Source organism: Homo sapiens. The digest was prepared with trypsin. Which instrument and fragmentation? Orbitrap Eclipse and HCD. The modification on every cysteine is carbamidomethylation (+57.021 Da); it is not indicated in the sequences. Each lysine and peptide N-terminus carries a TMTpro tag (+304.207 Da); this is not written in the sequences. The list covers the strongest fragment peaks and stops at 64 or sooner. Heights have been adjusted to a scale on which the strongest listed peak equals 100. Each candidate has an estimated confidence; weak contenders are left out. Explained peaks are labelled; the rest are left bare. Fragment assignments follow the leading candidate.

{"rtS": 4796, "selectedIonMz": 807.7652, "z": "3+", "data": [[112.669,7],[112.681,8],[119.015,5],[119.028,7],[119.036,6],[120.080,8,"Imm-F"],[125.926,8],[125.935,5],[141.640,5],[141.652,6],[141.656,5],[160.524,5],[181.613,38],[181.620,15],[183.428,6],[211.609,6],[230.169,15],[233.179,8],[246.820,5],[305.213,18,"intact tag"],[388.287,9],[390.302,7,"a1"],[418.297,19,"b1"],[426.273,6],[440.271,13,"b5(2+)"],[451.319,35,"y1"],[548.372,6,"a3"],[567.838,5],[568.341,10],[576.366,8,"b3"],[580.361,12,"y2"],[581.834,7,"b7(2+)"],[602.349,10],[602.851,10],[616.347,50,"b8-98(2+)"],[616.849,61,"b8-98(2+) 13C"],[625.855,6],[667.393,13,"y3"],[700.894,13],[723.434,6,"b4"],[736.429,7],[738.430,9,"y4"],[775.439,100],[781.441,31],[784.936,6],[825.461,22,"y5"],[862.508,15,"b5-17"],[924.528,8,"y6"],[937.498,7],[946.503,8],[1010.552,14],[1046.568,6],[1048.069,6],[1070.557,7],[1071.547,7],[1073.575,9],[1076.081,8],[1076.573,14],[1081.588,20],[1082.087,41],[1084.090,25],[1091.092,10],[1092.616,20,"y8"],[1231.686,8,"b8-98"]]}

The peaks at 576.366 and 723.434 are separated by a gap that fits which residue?
Gap 147.068: phenylalanine (F), residue mass 147.068.

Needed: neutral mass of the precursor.
The expression (m/z − 1.00728) × 3 evaluates to 2420.274 Da.

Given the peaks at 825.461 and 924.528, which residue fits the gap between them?
It works out to 99.067, which fits valine (V) (residue mass 99.068).

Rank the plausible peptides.
  LSAFRPWS(+79.97)PAVSASEK, very strong

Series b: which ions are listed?
b1, b3, b4, b5 and b7.

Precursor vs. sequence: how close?
The mass error is -0.5 ppm, as the calculated m/z is 807.7656.

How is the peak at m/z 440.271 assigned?
mz=440.271; ion=b5(2+); description=the first 5 residues (LSAFR), charge 2+